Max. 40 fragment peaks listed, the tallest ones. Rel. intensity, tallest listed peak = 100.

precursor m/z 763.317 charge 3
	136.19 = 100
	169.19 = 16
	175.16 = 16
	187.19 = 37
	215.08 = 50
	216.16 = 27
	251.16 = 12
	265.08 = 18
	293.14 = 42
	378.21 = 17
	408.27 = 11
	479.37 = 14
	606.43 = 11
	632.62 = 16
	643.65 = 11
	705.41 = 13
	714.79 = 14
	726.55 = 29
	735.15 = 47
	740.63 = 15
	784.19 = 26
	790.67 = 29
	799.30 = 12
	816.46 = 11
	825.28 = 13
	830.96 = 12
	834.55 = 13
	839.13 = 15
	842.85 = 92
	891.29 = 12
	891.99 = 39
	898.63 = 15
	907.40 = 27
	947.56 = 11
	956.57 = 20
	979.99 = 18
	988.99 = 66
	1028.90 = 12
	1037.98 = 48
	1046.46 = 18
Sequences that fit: {"VDYESQSTDTQNFS(ph)SESKR": "low, 60%", "VDYESQSTDTQNFSS(ph)ESKR": "very low, 15%", "VDYESQSTDTQNFSSES(ph)KR": "very low, 15%", "VDYESQSTDT(ph)QNFSSESKR": "very low, 5%"}
Protein match: Insulin-like growth factor-binding protein 3 (IGFBP3, P17936) | Position in protein: 188-206 | Organism: Homo sapiens | Measured neutral mass: 2286.929 Da
Peak annotations under the best match:
136.19 → Imm-Y
175.16 → y1+
187.19 → a2+
215.08 → b2+
378.21 → b3+
606.43 → y5+
632.62 → y10++
735.15 → y13-H3PO4++
740.63 → y12++
784.19 → y13++
839.13 → y14-H2O++
842.85 → y15-H3PO4++
891.29 → y15++

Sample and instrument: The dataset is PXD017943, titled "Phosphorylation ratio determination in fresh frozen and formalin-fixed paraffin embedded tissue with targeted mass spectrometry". Sample species: Homo sapiens. Recorded for this sample: material: fresh frozen brain tissue; clinical group: glioblastoma multiforme. The spectra were recorded on Orbitrap Fusion Lumos. Fragment tolerance: 0.5 m/z.